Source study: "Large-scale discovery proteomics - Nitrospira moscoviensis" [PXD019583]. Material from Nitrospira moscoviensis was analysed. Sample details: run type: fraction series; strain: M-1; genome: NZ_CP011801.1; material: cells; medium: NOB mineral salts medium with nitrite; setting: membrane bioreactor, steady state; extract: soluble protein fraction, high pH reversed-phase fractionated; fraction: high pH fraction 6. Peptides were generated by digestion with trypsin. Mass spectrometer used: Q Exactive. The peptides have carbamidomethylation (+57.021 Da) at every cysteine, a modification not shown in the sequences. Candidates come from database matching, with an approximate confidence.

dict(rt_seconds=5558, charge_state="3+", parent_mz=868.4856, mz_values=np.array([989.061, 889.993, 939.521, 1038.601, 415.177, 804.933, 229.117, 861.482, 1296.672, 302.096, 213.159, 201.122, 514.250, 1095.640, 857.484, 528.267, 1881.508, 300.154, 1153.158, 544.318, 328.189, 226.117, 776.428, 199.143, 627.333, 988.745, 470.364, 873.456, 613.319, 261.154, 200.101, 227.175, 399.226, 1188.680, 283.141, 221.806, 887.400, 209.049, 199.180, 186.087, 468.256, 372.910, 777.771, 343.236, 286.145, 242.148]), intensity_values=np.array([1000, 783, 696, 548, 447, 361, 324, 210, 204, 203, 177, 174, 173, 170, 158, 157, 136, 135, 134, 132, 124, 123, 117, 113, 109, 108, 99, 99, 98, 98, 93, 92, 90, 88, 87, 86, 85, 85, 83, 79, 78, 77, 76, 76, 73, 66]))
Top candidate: LDADLVVVGIGVRPNVELAEQAGLR (confident, 99%)
Modified residues: none
Formula: C114H195N33O36
Error: -3.6 ppm
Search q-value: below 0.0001
Protein's organism: Nitrospira moscoviensis
Precursor neutral mass: 2602.435 Da
Fragment matches:
internal-VV	199.143
internal-QA	200.101
a2	201.122
internal-LV	213.159
b2	229.117
internal-AGL	242.148
b3	300.154
internal-DAD	302.096
b4	415.177
b5	528.267
y5	544.318
b6	627.333
y14 2+	776.428
y15 2+	804.933
y8	857.484
y16 2+	861.482
y17 2+	889.993
y18 2+	939.521
y19 2+	989.061
y20 2+	1038.601
y12	1296.672